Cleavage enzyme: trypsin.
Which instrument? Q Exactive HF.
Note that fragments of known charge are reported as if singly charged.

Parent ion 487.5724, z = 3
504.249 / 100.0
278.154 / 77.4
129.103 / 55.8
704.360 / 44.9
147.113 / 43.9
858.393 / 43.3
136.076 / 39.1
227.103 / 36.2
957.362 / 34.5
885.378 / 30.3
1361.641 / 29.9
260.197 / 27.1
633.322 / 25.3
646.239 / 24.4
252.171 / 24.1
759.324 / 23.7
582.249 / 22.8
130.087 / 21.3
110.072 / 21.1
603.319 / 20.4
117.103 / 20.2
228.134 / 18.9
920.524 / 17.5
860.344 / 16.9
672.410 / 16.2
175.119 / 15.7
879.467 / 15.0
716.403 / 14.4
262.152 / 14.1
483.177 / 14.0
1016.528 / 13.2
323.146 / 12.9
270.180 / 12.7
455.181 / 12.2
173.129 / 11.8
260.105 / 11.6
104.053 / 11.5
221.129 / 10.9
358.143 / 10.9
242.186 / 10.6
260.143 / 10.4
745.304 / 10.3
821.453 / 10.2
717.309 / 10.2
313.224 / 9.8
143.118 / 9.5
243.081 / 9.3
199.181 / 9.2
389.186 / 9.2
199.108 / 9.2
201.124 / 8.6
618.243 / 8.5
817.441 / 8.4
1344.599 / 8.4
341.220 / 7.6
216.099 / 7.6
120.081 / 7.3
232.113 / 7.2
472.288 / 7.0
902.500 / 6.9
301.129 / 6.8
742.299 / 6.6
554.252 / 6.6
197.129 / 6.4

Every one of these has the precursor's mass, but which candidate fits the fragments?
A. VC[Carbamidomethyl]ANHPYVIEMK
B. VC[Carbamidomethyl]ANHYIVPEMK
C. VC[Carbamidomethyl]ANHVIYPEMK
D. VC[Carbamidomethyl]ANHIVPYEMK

VC[Carbamidomethyl]ANHYIVPEMK (B).

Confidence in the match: confident, 99%
Annotated peaks:
m/z 147.113: y(1) +K
m/z 278.154: y(2) +M
m/z 504.249: y(4) +PE
m/z 603.319: y(5) +V
m/z 716.403: y(6) +I
m/z 879.467: y(7) +Y
m/z 1016.528: y(8) +H
m/z 1361.641: y(11) +C[Carbamidomethyl]AN
m/z 260.105: b(2) +VC[Carbamidomethyl]
m/z 582.249: b(5) +ANH
m/z 745.304: b(6) +Y
m/z 858.393: b(7) +I
m/z 129.103: y(1)-H2O
m/z 130.087: y(1)-NH3
m/z 260.143: y(2)-H2O
m/z 389.186: y(3)-H2O
m/z 1344.599: y(11)-NH3
m/z 232.113: a(2)
m/z 554.252: a(5)
m/z 197.129: internal VP
m/z 199.108: internal PE-CO
m/z 227.103: internal PE
m/z 301.129: internal HY
m/z 323.146: internal ANH
m/z 358.143: internal PEM
m/z 483.177: internal C[Carbamidomethyl]ANH
m/z 104.053: immonium M
m/z 110.072: immonium H
m/z 136.076: immonium Y